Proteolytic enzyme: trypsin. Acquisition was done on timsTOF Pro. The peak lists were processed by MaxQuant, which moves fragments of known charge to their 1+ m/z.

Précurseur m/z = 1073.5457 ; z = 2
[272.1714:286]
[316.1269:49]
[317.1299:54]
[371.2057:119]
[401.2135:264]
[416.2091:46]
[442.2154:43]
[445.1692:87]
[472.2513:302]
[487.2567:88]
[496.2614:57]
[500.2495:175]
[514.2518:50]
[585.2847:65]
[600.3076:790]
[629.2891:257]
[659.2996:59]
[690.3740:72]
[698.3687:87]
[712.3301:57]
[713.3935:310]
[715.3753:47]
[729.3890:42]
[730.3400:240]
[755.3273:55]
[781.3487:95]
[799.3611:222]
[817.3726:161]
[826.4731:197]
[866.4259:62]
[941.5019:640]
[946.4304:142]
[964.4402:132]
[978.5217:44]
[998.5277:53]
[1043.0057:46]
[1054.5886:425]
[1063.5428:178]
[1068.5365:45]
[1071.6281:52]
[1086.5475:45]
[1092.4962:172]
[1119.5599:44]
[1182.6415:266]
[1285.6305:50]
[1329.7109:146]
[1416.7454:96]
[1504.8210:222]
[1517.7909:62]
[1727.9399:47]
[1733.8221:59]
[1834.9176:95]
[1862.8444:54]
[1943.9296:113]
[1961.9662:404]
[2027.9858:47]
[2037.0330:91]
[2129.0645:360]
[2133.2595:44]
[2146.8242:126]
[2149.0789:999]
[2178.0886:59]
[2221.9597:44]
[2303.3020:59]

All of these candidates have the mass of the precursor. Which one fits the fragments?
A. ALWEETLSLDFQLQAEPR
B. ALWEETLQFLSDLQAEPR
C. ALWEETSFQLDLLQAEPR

C (ALWEETSFQLDLLQAEPR).

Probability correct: 0.99
What each peak is: 272.1714 [y2 +PR], 401.2135 [y3 +E], 472.2513 [y4 +A], 600.3076 [y5 +Q], 713.3935 [y6 +L], 826.4731 [y7 +L], 941.5019 [y8 +D], 1054.5886 [y9 +L], 1182.6415 [y10 +Q], 1329.7109 [y11 +F], 1416.7454 [y12 +S], 1517.7909 [y13 +T], 1961.9662 [y16 +WEE], 371.2057 [b3 +ALW], 500.2495 [b4 +E], 629.2891 [b5 +E], 730.3400 [b6 +T], 817.3726 [b7 +S], 964.4402 [b8 +F], 1092.4962 [b9 +Q], 1943.9296 [y16-18], 712.3301 [b6-18], 799.3611 [b7-18], 946.4304 [b8-18], 316.1269 [WE internal], 445.1692 [WEE internal]